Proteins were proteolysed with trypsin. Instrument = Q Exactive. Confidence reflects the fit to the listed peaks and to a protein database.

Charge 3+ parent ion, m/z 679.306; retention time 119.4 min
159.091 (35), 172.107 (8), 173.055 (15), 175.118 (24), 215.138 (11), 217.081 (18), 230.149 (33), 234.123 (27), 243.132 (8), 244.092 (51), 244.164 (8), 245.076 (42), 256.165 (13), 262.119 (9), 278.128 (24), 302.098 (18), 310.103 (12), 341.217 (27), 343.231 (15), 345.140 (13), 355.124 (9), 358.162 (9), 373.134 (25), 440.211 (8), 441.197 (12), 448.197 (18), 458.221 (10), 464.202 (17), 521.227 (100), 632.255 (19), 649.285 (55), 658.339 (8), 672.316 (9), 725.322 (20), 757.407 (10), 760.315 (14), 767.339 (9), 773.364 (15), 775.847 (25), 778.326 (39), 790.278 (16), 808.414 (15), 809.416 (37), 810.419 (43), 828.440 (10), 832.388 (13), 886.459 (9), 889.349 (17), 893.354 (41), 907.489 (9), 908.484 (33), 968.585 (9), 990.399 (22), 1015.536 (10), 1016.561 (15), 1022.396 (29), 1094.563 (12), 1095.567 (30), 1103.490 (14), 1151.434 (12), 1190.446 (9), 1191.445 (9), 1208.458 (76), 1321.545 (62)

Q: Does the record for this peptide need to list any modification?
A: None.

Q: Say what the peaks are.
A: 175.12 is y1; 278.13 is y2; 464.20 is y3; 521.23 is y4; 649.29 is y5; 778.33 is y6; 893.35 is y7; 1022.40 is y8; 1151.43 is y9; 1208.46 is y10; 1321.55 is y11; 725.32 is y12 2+; 775.85 is y13 2+; 832.39 is y14 2+; 244.09 is b3; 373.13 is b4; 828.44 is b8; 632.26 is y5-NH3; 760.32 is y6-H2O; 1190.45 is y10-H2O; 767.34 is y13-NH3 2+; 355.12 is b4-H2O; 345.14 is a4; 173.06 is int(GD); 215.14 is int(LT); 217.08 is int(DE-CO); 230.15 is int(TK); 243.13 is int(EL); 245.08 is int(DE); 302.10 is int(GDE); 343.23 is int(LTK); 358.16 is int(DEL); 159.09 is Imm-W; 1191.45 is y10-H2O isotope

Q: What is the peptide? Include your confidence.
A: AGDELTKLGEEDEQGWCR
P(correct): 99%